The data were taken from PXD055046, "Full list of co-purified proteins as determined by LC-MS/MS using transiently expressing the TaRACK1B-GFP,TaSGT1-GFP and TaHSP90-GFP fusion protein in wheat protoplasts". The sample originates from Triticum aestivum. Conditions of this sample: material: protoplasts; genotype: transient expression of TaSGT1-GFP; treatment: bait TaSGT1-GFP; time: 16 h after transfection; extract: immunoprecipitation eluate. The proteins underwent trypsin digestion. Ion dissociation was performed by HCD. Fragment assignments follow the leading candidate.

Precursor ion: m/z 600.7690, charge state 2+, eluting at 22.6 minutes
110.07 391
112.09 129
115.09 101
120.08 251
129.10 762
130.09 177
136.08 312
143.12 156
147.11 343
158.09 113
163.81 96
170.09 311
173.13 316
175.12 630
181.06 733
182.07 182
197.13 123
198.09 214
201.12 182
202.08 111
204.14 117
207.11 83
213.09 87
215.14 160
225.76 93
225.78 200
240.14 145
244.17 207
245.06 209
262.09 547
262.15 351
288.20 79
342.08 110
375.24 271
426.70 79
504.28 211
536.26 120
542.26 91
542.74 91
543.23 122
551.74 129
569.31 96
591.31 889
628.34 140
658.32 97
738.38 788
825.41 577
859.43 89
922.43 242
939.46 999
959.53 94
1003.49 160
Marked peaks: 175.12: y1 +R | 262.15: y2 +S | 375.24: y3 +I | 504.28: y4 +E | 591.31: y5 +S | 738.38: y6 +F | 825.41: y7 +S | 939.46: y8 +N | 262.09: b2 +NM[+15.9949] | 158.09: y1-17 | 922.43: y8-17 | 198.09: b2-64 | 245.06: b2-17 | 173.13: internal IS-28 | 201.12: internal IS | 202.08: internal NS | 112.09: immonium R-17 | 120.08: immonium F
Rank 1: NM[+15.9949]NSFSEISR - high, 99%
Modifications: oxidation on M2
Formula: C48H77N15O19S
Theoretical neutral mass: 1199.5241 Da
Precursor mass error: -0.5 ppm
Explained intensity: 53%
Bond coverage: 8 of 9
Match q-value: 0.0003
Protein: Glutamyl-tRNA(Gln) amidotransferase subunit B, chloroplastic/mitochondrial (GATB, A0A7H4LH80)
Species: Triticum aestivum